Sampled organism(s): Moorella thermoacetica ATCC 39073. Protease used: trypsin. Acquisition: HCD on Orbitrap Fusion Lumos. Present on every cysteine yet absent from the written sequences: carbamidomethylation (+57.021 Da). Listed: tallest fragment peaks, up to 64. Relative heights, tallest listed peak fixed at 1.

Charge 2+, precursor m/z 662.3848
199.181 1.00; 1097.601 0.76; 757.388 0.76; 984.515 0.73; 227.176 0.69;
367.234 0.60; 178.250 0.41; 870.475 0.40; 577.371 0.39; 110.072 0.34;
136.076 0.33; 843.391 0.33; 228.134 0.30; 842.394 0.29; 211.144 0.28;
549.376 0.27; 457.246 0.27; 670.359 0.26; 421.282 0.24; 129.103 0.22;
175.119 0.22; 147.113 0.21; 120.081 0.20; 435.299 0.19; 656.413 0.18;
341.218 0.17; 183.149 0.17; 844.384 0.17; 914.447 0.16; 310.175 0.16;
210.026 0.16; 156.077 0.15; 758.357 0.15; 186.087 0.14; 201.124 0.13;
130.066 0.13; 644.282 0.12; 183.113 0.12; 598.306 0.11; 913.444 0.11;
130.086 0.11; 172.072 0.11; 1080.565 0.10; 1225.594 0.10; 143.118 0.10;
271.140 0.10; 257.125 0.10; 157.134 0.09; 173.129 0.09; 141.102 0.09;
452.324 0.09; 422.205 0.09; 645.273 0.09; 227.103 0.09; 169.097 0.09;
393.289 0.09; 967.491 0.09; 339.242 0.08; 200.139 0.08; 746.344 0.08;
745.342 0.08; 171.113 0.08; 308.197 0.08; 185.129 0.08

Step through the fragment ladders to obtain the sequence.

Precursor m/z 662.3848 at 2+ works out to 1322.755 Da neutral mass.

From the C-terminus, the y series, with water plus one proton (19.018) as its origin:
y1 147.113: +128.095 = K
y2 310.175: +163.062 = Y
y3 457.246: +147.071 = F
y? 670.359: +213.113 = possibly G + R, or N + V (order not shown)
y? 757.388: +87.029 = S
y? 870.475: +113.087 = L/I
y? 984.515: +114.040 = N
y? 1097.601: +113.086 = L/I
Spacing between the final y ion and MH+: 226.16 = possibly L/I + L/I

Partial sequence: {226.16}LNLS{213.113}FYK. L is written for L/I.

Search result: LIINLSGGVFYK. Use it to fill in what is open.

226.16 = LI (calculated 226.168)
213.113 = GGV (calculated 213.111)
The whole peptide comes to 1322.760 Da, against 1322.755 measured.

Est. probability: 0.99
Fragment assignments: imm(F) (120.081); y1-H2O (129.103); y1-NH3 (130.086); imm(Y) (136.076); y1 (147.113); internal-LS-CO (173.129); internal-LS-H2O (183.113); a2 (199.181); internal-IN-CO (200.139); internal-LS (201.124); b2 (227.176); internal-IN (228.134); y2 (310.175); internal-IIN (341.218); y3 (457.246); b5-H2O (549.376); y6 (670.359); y7 (757.388); y8 (870.475); y9-NH3 (967.491); y9 (984.515); y10-NH3 (1080.565); y10 (1097.601)